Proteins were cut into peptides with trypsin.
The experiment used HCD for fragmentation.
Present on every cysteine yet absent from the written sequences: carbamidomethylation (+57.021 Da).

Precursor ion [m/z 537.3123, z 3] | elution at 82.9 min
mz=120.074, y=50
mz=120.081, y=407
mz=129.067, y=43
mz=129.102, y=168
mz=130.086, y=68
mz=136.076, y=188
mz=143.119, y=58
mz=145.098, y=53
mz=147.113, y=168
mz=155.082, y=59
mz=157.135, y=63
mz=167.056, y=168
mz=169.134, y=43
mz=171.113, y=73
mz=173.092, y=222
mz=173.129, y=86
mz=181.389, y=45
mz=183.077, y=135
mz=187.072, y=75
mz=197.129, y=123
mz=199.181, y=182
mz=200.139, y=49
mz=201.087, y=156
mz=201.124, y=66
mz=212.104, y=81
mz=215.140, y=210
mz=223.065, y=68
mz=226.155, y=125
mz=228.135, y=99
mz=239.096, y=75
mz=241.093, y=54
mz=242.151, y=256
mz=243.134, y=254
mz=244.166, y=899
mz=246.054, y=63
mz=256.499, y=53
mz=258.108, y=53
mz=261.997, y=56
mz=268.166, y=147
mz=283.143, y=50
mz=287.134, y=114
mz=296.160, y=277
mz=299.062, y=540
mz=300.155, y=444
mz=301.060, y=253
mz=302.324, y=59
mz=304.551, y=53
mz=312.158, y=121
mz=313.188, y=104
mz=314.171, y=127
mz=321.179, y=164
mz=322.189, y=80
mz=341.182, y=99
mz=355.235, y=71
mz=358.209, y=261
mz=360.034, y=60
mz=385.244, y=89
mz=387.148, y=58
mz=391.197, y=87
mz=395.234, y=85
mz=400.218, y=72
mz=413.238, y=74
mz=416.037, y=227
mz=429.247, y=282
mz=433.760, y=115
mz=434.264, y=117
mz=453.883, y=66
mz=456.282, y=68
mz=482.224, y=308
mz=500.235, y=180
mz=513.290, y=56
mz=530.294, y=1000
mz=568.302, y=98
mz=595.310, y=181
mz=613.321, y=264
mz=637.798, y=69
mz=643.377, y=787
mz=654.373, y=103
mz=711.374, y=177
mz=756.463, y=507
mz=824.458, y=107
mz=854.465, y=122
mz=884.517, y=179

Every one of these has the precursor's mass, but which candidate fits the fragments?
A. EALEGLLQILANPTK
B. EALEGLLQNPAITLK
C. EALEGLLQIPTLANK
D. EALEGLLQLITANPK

D.

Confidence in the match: 99%
Assignments: 129.102 -> y1-H2O, 130.086 -> y1-NH3, 143.119 -> int GL-CO, 147.113 -> y1, 171.113 -> int GL, 173.092 -> a2, 183.077 -> b2-H2O, 187.072 -> int EG, 197.129 -> int IT-H2O, 201.087 -> b2, 212.104 -> int NP, 215.140 -> int IT, 226.155 -> y2-H2O, 242.151 -> int LQ, 243.134 -> int LE, 244.166 -> y2, 283.143 -> int ANP, 287.134 -> int TAN, 296.160 -> b3-H2O, 300.155 -> int LEG, 313.188 -> y6-H2O^2, 314.171 -> b3, 322.189 -> y6^2, 341.182 -> y3-NH3, 355.235 -> int LLQ, 358.209 -> y3, 400.218 -> int ITAN, 413.238 -> int LEGL, 429.247 -> y4, 433.760 -> y8-H2O^2, 434.264 -> y8-H2O^2 13C, 456.282 -> int QLIT, 482.224 -> b5-H2O, 500.235 -> b5, 530.294 -> y5, 595.310 -> b6-H2O, 613.321 -> b6, 643.377 -> y6, 756.463 -> y7, 854.465 -> b8, 884.517 -> y8